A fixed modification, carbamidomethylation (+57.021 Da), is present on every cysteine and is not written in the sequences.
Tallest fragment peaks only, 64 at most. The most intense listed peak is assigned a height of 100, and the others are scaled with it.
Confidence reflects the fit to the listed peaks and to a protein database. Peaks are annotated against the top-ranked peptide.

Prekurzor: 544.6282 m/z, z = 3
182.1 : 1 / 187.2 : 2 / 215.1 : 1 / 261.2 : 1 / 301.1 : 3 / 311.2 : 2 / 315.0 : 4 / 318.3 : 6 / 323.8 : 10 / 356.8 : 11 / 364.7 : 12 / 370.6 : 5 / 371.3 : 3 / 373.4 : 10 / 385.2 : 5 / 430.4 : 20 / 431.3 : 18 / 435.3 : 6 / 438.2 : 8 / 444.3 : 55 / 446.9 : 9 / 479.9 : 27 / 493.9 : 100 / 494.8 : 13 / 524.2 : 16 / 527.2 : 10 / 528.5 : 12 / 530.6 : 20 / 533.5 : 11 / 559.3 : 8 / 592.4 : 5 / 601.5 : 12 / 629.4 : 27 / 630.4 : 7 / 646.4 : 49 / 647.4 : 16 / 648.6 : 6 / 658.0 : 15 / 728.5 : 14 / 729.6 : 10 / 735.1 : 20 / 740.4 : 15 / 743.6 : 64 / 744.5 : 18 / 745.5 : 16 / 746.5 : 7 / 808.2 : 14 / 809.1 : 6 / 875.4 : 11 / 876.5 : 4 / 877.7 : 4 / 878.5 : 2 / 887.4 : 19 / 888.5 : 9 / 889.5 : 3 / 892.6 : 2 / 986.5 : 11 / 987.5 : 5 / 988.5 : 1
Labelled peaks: y(2) +K[Carbamyl]K at 318.3; y(3) +L at 431.3; y(4) +Q at 559.3; y(5) +S at 646.4; y(5)^2+ at 323.8; y(6)^2+ +V at 373.4; y(7) +F at 892.6; y(7)^2+ at 446.9; b(5) at 740.4; b(5)^2+ at 370.6; b(6) +F at 887.4; b(6)^2+ at 444.3; b(7) +V at 986.5; b(7)^2+ at 493.9; b(9)^2+ +SQ at 601.5; b(10)^2+ +L at 658.0; b(11)^2+ +K[Carbamyl] at 743.6; y(2)-NH3 at 301.1; y(5)-NH3 at 629.4; b(6)-H2O^2+ at 435.3; b(9)-H2O^2+ at 592.4; y(8)^2+ or b(8)-H2O^2+ at 528.5; y(5)-NH3 iso1 at 630.4; y(5) iso1 at 647.4; b(6) iso1 at 888.5; b(7) iso1 at 987.5
Leading candidate: SRFWYFVSQLK[Carbamyl]K
Chance of being right: 0.90
Could also be: n/a
Mods: carbamylation on K11
Chemical formula: C79H114N20O18
Theoretical neutral mass: 1630.8620 Da
Precursor error: +0.5 ppm
Explained intensity: 62%

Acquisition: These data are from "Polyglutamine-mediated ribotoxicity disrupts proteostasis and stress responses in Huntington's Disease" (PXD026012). Species listed for the study: Homo sapiens and Mus musculus. The sample: method: CID, ion trap MS/MS peak list (MaxQuant). Proteins were proteolysed with trypsin. MS2 resolution: low (0.5 m/z tolerance).